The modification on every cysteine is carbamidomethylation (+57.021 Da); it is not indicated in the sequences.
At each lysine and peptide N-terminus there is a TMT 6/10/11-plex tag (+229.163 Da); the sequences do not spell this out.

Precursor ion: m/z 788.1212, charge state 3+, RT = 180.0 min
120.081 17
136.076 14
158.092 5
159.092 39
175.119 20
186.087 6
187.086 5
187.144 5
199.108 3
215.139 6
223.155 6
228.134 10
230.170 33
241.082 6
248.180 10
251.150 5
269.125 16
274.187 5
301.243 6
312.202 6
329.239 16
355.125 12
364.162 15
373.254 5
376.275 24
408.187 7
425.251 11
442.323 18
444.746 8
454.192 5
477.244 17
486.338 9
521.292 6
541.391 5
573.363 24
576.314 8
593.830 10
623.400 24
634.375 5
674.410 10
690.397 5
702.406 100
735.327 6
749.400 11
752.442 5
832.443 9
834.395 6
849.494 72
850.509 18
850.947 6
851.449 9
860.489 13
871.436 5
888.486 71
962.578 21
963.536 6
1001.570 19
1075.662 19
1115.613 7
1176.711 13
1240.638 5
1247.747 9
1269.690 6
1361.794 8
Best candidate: VLMEWINATLLPEHIVVR - 99%
Modified residues: only the fixed ones; Formula: C107[13C]4H181N26[15N]O27S; Mass error: -1.2 ppm; Matched intensity: 74%; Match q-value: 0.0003; Protein: Gamma-parvin (PARVG, Q9HBI0); Measured neutral mass: 2361.342 Da; Stretches of unproven order: none
Fragment ions: y1-17 at 158.09 | imm W at 159.09 | y1 at 175.12 | int(NA) at 186.09 | int(TL-28) at 187.14 | int(TL) at 215.14 | int(HI-28) at 223.16 | int(IN) at 228.13 | tag ion at 230.17 | int(HI) at 251.15 | y2 at 274.19 | a1 at 301.24 | y5(2+) at 312.20 | b1 at 329.24 | int(PEH) at 364.16 | y3 at 373.25 | y7(2+) at 425.25 | b2 at 442.32 | int(LPEH) at 477.24 | y4 at 486.34 | b3 at 573.36 | int(PEHIV) at 576.31 | y5 at 623.40 | a4 at 674.41 | b4 at 702.41 | y6 at 752.44 | y7 at 849.49 | a5 at 860.49 | b5 at 888.49 | y8 at 962.58 | b6 at 1001.57 | y9 at 1075.66 | b7 at 1115.61 | y10 at 1176.71 | y11 at 1247.75 | b9-18 at 1269.69 | y12 at 1361.79

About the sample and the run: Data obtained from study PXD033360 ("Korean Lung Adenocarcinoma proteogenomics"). Organism: Homo sapiens. Conditions of this sample: material: lung tissue; clinical group: never-smoker lung adenocarcinoma without EGFR or ALK alteration; extract: tryptic peptides, high-pH reversed-phase fraction, global proteome; fraction: 11. Protease: trypsin. MS2 spectra: HCD, acquired on Q Exactive.